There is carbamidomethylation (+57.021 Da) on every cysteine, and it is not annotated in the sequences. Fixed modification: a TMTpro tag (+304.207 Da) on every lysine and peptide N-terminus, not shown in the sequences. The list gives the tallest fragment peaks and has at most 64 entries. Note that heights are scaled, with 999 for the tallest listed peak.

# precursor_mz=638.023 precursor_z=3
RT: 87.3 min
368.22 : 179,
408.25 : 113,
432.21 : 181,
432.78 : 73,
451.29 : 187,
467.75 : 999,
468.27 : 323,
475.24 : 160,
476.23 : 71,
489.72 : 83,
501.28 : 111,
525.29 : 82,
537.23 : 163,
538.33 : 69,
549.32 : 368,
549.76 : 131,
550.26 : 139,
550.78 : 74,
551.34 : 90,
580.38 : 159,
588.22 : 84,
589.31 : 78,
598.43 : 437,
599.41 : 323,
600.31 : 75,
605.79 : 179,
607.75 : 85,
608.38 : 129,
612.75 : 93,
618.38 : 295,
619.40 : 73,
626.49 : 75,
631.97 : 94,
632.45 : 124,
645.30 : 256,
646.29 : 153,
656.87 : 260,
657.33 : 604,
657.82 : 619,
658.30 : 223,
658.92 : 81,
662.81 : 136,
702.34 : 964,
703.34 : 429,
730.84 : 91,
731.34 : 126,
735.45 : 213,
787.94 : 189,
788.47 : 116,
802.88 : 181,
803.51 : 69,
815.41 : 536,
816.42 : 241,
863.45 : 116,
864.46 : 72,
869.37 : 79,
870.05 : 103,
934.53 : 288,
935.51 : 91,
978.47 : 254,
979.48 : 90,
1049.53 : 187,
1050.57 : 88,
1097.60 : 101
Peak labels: 475.24 [y(3) +HYR], 588.22 [y(4) +I], 645.30 [y(5) +G], 702.34 [y(6) +G], 815.41 [y(7) +I], 978.47 [y(8) +Y], 489.72 [y(8)^2], 1049.53 [y(9) +A], 525.29 [y(9)^2], 537.23 [b(2) +MT], 735.45 [b(4) +VV], 863.45 [b(5) +Q], 934.53 [b(6) +A], 467.75 [b(6)^2], 1097.60 [b(7) +Y], 549.32 [b(7)^2], 605.79 [b(8)^2 +I], 662.81 [b(10)^2 +GG], 787.94 [b(12)^2 +IH], 869.37 [b(13)^2 +Y], 618.38 [b(3)-H2O], 608.38 [a(3)], 408.25 [a(1) or y(7)^2], 538.33 [b(2) iso1], 619.40 [b(3)-H2O iso1], 703.34 [y(6) iso1], 816.42 [y(7) iso1], 864.46 [b(5) iso1], 935.51 [b(6) iso1], 979.48 [y(8) iso1], 1050.57 [y(9) iso1]
Peptide matches:
1) MTVVQAYIGGIHYR 99%
PTMs: only the fixed ones
Chemical formula: C81[13C]7H139N21[15N]2O22S
Matched intensity: 55%
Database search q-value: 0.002
Observed mass: 1911.047 Da
Residues the ladder does not order: M1-T2

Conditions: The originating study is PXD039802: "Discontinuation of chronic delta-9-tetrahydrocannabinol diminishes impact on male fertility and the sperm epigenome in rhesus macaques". The sample material stems from Macaca mulatta. Sample conditions: run type: fraction series; material: seminal fluid; mixed conditions: pre-THC, moderate THC, heavy THC and post-discontinuation samples plus pooled reference. The protein sample was treated with trypsin for digestion. The instrument was Orbitrap Fusion. MS2 resolution: low (0.5 m/z tolerance).